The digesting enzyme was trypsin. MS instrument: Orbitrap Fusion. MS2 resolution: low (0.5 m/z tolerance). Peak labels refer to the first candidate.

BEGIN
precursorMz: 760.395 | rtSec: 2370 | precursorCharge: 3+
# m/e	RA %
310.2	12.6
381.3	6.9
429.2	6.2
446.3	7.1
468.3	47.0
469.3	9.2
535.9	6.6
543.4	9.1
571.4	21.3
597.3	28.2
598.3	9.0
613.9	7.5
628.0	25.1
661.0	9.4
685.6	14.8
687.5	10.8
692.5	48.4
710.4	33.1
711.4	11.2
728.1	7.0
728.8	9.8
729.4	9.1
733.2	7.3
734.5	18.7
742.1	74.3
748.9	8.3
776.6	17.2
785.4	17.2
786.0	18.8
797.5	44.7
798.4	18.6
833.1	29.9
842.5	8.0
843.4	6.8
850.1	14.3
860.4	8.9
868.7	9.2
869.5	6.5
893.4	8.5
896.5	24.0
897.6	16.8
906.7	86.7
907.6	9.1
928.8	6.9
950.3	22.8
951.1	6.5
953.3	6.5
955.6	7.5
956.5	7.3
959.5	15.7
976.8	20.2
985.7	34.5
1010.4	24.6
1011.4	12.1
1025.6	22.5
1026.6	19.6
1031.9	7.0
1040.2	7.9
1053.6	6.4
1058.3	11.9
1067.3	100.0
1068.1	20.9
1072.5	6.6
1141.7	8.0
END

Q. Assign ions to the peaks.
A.
y2 +YK: 310.2
y3 +A: 381.3
y4 +S: 468.3
y5 +E: 597.3
y6 +I: 710.4
y7 +S: 797.5
y8 +V: 896.5
y9 +E: 1025.6
b6: 729.4
b7 +L: 842.5
b8 +I: 955.6
b9^2 +D: 535.9
b10 +A: 1141.7
b10^2: 571.4
b11^2 +I: 628.0
b12^2 +E: 692.5
b13^2 +V: 742.1
b14^2 +S: 785.4
b16^2 +IE: 906.7
b17^2 +S: 950.3
b18^2 +A: 985.7
b19^2 +Y: 1067.3
b15-18^2: 833.1
b19-18^2: 1058.3
y4+i: 469.3
y5+i: 598.3
y7+i: 798.4
y8+i: 897.6

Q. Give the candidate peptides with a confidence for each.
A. NIDKEELIDAIEVSIESAYK - 99%